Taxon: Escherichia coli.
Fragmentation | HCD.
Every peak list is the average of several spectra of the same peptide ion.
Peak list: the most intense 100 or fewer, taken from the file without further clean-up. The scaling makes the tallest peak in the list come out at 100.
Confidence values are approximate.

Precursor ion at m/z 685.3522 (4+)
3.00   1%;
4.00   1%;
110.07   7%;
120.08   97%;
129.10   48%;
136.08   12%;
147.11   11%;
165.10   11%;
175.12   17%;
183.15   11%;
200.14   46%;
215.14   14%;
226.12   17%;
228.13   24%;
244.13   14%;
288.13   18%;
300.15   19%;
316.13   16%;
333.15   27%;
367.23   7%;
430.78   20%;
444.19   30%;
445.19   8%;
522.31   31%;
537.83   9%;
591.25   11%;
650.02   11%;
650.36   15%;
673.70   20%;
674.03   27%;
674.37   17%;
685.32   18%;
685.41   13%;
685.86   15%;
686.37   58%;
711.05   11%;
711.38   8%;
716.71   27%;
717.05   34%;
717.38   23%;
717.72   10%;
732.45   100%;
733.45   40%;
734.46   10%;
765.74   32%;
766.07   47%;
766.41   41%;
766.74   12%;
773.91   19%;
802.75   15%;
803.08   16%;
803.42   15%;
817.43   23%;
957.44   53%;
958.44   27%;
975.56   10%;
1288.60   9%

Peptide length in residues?
The peptide is 23 residues long.

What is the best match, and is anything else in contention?
Q(pyro)GFQFEAFRPQVMDVDKPLPHIR
Match probability: 0.99

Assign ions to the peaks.
* 732.45 = y6
* 120.08 = F immonium
* 766.07 = y19+++ 13C
* 200.14 = QV-CO internal
* 766.41 = y19+++ 13C2
* 733.45 = y6 13C
* 717.05 = y18+++ 13C
* 765.74 = y19+++
* 522.31 = y4
* 444.19 = b4
* 333.15 = GFQ internal
* 716.71 = y18+++
* 674.03 = y17+++ 13C
* 228.13 = QV internal
* 717.38 = y18+++ 13C2
* 673.70 = y17+++
* 430.78 = y7++
* 288.13 = a3
* 175.12 = y1
* 674.37 = y17+++ 13C2
* 226.12 = PQ internal
* 316.13 = b3
* 650.36 = y16+++ 13C
* 244.13 = DK internal
* 766.74 = y19+++ 13C3
* 650.02 = y16+++
* 591.25 = b5
* 734.46 = y6 13C2
* 975.56 = y8
* 717.72 = y18+++ 13C3
* 537.83 = y9++
* 445.19 = b4 13C
* 110.07 = H immonium

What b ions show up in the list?
b3, b4 and b5.

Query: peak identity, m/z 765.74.
The ion y19+++ accounts for m/z 765.74: the last 19 residues (FEAFRPQVMDVDKPLPHIR), charge 3+.

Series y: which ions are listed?
y1, y4, y6, y7, y8, y9, y16, y17, y18 and y19.

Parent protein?
Ras-like GTPase YcjX (ycjX, P76046), residues 429 to 451.